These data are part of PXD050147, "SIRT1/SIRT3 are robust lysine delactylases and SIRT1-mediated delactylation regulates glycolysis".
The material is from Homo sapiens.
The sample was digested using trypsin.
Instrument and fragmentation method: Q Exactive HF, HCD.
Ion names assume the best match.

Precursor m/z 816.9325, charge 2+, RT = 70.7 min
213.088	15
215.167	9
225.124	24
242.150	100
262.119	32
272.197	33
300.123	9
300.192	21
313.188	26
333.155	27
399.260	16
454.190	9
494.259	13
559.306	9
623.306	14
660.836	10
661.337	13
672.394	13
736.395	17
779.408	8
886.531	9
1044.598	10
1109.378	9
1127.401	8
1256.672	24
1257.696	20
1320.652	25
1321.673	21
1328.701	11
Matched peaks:
y3+	494.259
y4+	623.306
y5+	736.395
y11+	1320.652
y11++	660.836
b2+	242.150
b3+	313.188
y4-CH4SO+	559.306
y5-CH4SO+	672.394
y9-CH4SO+	1044.598
y11-CH4SO+	1256.672
b2-NH3+	225.124
b12-H2O+	1321.673
internal PD	213.088
internal ATLL	399.260
y11++ isotope	661.337
Matches:
1. LQAPDSATLLEK(+72.02)M(+15.99)K | weak